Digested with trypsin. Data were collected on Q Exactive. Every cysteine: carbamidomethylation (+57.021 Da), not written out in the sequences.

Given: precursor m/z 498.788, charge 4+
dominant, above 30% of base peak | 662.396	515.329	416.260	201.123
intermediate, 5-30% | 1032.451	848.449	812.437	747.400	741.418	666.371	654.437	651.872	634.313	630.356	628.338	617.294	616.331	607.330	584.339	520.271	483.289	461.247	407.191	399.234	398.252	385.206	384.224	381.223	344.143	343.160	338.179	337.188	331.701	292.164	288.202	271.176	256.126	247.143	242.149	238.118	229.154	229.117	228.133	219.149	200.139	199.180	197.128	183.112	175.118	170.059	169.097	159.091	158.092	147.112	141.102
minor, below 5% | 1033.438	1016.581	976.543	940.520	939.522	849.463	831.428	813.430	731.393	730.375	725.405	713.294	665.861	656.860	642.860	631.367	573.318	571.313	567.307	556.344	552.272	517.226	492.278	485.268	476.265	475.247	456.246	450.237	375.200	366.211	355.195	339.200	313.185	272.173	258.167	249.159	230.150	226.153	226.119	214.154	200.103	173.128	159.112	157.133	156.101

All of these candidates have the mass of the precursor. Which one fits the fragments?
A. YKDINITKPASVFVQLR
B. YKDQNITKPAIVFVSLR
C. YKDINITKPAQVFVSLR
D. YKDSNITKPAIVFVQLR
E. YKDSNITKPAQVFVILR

The answer is A, YKDINITKPASVFVQLR. Matched b and y ions: 17 for A, 4 for B, 10 for C, 11 for D and 4 for E.

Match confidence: confident
Matched peaks:
y4: 515.33
y3: 416.26
y5: 662.40
int. DI-CO: 201.12
y1: 175.12
y2: 288.20
int. VF-CO: 219.15
int. DI: 229.12
y3-NH3: 399.23
int. PA-CO: 141.10
b6: 747.40
int. IN: 228.13
b3: 407.19
int. PA: 169.10
int. PAS: 256.13
y1-NH3: 158.09
y2-NH3: 271.18
b2: 292.16
int. DIN: 343.16
b7: 848.45
int. KPAS: 384.22
y3-H2O: 398.25
y5++: 331.70
b5: 634.31
int. VF: 247.14
b11++: 616.33
b4: 520.27
int. QL: 242.15
b5-NH3: 617.29
b11-H2O++: 607.33
int. PAS-H2O: 238.12
int. IN-CO: 200.14
b8: 976.54
a4: 492.28
int. DINI: 456.25
y9: 1016.58
int. FVQ: 375.20
int. QL-CO: 214.15
y4++: 258.17
b12++: 665.86
int. TK: 230.15
b6-NH3: 730.38
int. PASV: 355.20
b12-H2O++: 656.86
b7-NH3: 831.43
int. KP: 226.15